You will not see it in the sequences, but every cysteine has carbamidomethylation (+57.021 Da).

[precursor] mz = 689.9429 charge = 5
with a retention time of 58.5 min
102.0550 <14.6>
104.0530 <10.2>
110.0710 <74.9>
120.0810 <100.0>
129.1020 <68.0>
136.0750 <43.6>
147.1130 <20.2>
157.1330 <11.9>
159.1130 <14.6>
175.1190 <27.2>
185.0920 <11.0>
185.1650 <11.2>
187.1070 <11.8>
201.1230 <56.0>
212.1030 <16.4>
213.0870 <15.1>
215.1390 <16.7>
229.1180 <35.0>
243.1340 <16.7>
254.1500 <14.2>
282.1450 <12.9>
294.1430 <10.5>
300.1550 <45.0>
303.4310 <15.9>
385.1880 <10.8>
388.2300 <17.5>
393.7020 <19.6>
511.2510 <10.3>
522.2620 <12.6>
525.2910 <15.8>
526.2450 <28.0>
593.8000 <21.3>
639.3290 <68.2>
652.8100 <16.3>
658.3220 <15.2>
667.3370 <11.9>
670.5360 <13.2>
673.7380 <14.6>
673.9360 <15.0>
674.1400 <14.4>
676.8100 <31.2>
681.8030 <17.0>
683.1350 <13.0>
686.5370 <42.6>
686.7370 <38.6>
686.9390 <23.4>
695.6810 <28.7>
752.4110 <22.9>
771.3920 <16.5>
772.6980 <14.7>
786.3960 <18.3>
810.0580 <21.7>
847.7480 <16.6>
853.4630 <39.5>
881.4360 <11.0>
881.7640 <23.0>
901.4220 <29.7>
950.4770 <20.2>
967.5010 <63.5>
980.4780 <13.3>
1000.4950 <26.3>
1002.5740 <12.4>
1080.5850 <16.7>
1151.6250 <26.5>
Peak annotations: 175.1190 (y1), 388.2300 (y3), 525.2910 (y4), 639.3290 (y5), 786.3960 (y6), 393.7020 (y6 2+), 901.4220 (y7), 1000.4950 (y8), 593.8000 (y10 2+), 667.3370 (y11 2+), 695.6810 (y17 3+), 810.0580 (y20 3+), 847.7480 (y21 3+), 881.4360 (y22 3+), 385.1880 (y6-NH3 2+), 658.3220 (y11-H2O 2+), 212.1030 (b2-H2O), 213.0870 (b2-NH3), 511.2510 (b5-H2O), 686.5370 (parent-NH3 5+), 159.1130 (int SV-CO), 187.1070 (int SV), 201.1230 (int TV), 215.1390 (int TI), 229.1180 (int VE), 282.1450 (int VEA-H2O), 300.1550 (int VEA), 102.0550 (immonium E), 104.0530 (immonium M), 110.0710 (immonium H), 120.0810 (immonium F), 686.7370 (parent-NH3 5+ isotope), 686.9390 (parent-NH3 5+ 2nd isotope), 881.7640 (y22 3+ isotope)
Interpretation: QTVEAM(ox)KTILDDLRTEDHFSVVDFNHNVR
Estimated confidence: very likely, 90%
Molecular formula: C148H233N43O50S
Calculated monoisotopic mass: 3444.6732 Da
Mass error: +1.4 ppm
Cleavages seen: 13 of 28
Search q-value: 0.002
Observed mass: 3444.678 Da
Order taken from the database: Q1-K7, L10-D12, L13-H18, S20-V21, N27-V28

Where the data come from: Digest: trypsin. The instrument in this experiment was Q Exactive HF-X.